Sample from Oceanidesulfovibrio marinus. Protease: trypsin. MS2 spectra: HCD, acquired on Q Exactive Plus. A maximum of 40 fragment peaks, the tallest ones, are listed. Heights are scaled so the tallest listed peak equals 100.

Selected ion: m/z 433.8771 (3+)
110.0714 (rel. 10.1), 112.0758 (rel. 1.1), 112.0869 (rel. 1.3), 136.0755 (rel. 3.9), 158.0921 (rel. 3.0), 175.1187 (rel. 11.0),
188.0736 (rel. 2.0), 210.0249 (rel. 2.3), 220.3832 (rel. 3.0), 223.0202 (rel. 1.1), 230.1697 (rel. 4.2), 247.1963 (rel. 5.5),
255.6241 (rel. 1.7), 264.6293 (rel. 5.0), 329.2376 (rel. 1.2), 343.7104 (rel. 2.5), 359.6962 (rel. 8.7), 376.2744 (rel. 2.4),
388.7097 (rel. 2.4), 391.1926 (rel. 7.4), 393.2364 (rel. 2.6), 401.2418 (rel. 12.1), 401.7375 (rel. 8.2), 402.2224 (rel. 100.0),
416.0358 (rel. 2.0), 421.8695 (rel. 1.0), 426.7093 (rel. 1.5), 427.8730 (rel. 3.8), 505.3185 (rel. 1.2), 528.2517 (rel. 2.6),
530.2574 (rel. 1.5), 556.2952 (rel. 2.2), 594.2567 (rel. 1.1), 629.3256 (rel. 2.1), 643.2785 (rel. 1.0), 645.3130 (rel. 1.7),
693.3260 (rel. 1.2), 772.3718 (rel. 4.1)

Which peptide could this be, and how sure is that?
- [TMT6plex]-YYTDHSER (near certain)

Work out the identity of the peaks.
175.1187 y_1; 110.0714 imm H; 391.1926 y_3; 264.6293 y_4²⁺; 230.1697 cleaved tag; 772.3718 b_4; 136.0755 imm Y; 427.8730 precursor-H2O³⁺; 158.0921 y_1-NH3; 393.2364 b_1; 528.2517 y_4; 556.2952 b_2; 255.6241 y_4-H2O²⁺; 112.0869 imm R-NH3; 643.2785 y_5

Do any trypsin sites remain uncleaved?
Count: 0.

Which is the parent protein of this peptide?
Radical SAM protein (E8L03_05555, A0ABX6NEE4), residues 322 to 329 (other genes whose proteins hold it: 1).

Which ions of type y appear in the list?
y1, y3, y4 and y5.

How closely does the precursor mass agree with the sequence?
The theoretical m/z is 433.8771, which gives an error of 0.0 ppm.